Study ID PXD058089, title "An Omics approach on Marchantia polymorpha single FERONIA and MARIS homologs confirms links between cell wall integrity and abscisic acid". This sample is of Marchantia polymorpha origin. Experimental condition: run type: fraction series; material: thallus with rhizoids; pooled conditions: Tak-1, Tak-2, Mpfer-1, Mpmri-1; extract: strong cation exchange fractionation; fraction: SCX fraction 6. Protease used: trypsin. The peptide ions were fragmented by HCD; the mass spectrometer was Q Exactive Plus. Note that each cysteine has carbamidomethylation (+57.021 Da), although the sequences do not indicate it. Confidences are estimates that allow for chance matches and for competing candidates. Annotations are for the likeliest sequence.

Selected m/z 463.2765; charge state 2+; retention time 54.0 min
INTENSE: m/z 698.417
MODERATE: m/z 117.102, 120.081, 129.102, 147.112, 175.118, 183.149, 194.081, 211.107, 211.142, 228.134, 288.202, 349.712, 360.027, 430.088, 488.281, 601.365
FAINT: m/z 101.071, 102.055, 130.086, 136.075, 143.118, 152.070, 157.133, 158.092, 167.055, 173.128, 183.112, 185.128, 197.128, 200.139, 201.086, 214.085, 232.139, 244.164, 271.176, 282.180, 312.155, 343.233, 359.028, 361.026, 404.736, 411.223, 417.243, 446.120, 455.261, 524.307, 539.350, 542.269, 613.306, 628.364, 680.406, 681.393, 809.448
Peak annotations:
- 175.118: y1
- 288.202: y2
- 417.243: y3
- 488.281: y4
- 601.365: y5
- 698.417: y6
- 349.712: y6++
- 228.134: b2
- 158.092: y1-NH3
- 271.176: y2-NH3
- 680.406: y6-H2O
- 681.393: y6-NH3
- 809.448: y7-NH3
- 404.736: y7-H2O++
- 211.107: b2-NH3
- 200.139: a2
- 157.133: int. LA-CO
- 183.149: int. PL-CO
- 185.128: int. LA
- 201.086: int. AE
- 211.142: int. PL
- 282.180: int. PLA
- 411.223: int. PLAE
- 524.307: int. PLAEL
- 101.071: immonium Q
- 102.055: immonium E
Best match: VQPLAELR, 99%
Formula: C41H72N12O12
Monoisotopic mass: 924.5393 Da
Precursor error: -0.9 ppm
Matched intensity: 70%
Measured neutral mass: 924.538 Da